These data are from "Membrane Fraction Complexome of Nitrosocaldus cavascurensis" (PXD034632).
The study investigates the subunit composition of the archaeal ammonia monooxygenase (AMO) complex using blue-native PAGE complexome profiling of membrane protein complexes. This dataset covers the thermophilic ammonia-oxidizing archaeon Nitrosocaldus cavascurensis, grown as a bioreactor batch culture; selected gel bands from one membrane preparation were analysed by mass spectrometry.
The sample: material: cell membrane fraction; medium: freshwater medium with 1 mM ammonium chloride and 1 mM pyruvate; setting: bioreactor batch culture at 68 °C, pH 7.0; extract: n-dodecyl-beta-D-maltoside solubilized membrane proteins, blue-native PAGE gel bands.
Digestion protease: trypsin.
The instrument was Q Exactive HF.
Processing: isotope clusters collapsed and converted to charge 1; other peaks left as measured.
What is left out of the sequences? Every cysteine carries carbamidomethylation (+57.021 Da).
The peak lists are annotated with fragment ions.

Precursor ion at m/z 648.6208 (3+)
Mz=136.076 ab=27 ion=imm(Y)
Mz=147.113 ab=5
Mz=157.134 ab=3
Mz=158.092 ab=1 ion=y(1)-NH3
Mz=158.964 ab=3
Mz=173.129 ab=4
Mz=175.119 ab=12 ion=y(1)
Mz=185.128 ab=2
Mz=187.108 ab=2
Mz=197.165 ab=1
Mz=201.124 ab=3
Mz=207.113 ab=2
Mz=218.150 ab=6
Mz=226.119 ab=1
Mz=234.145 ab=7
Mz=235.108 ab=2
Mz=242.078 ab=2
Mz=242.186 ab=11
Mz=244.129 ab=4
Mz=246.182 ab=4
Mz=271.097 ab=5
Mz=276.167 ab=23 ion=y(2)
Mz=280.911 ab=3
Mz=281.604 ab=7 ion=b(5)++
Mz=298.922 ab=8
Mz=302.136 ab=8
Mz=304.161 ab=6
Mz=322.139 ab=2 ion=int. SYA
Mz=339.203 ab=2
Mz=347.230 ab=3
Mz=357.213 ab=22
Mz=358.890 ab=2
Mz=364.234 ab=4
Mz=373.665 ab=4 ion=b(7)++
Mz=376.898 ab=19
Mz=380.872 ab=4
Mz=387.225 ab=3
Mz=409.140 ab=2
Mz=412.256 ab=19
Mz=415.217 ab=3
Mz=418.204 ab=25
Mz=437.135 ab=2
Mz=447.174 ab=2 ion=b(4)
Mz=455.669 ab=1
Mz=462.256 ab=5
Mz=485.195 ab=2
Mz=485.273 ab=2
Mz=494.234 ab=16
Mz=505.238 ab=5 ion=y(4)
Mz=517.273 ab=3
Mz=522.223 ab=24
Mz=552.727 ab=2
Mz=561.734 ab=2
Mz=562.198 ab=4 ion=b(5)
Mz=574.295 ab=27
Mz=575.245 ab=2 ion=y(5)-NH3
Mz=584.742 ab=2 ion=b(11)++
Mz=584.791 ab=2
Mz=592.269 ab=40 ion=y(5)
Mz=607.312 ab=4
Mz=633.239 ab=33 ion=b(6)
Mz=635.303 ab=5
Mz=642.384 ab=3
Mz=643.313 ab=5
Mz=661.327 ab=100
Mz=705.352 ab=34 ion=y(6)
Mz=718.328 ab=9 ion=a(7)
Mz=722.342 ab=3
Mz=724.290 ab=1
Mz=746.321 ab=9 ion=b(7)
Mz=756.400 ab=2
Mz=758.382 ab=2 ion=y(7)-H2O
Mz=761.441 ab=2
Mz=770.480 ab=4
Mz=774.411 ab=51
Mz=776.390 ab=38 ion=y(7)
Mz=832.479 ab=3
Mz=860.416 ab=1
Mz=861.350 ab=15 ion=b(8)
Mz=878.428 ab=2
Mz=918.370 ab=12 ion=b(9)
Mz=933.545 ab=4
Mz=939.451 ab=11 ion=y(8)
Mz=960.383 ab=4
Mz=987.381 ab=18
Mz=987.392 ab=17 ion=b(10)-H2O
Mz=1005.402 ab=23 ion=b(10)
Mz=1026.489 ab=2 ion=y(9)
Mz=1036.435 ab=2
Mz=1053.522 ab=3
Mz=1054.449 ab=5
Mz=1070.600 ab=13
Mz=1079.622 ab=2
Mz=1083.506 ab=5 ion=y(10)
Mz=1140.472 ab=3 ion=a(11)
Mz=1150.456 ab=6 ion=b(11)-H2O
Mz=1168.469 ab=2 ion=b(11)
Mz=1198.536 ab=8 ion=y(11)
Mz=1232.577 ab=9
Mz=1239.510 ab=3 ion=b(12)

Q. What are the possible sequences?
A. HGHDDAIDGSYAISNDTR (secure, 99%)